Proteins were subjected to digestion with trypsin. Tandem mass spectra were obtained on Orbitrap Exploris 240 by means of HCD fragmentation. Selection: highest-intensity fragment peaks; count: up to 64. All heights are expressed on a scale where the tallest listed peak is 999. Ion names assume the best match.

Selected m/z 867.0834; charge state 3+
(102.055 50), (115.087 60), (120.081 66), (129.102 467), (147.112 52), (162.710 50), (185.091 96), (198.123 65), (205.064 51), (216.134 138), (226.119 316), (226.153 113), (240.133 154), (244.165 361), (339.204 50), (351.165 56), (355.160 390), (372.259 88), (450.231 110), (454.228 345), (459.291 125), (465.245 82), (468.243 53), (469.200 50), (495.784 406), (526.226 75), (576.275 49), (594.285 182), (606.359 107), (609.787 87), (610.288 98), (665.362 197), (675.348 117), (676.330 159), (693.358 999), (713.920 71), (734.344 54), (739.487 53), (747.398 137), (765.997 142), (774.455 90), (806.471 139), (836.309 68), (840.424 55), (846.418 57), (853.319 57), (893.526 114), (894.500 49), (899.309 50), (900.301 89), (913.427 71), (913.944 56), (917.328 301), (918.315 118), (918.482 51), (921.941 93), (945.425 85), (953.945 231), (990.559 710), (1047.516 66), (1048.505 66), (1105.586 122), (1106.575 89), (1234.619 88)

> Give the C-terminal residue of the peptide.
Lysine, K.

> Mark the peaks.
102.055  immonium E
120.081  immonium F
129.102  y1-H2O
147.112  y1
185.091  PS internal
198.123  PQ-CO internal
205.064  GM(ox) internal
216.134  SK internal
226.119  PQ internal
226.153  y2-H2O
240.133  b2
244.165  y2
355.160  PQE internal
372.259  y3
450.231  SFSK internal
454.228  PQEV internal
459.291  y4
465.245  b4
469.200  PQEN internal
495.784  y9 2+
526.226  PQENG internal
576.275  b5-H2O
594.285  b5
606.359  y5
609.787  b11 2+
610.288  b11 2+ isotope
665.362  a6
675.348  b6-H2O
676.330  b6-NH3
693.358  b6
806.471  y7
990.559  y9
1047.516  b9
1105.586  y10
1234.619  y11

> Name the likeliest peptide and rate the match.
- (pyro)-QKPQEVPQENGM(ox)EDPSISFSKPK 0.99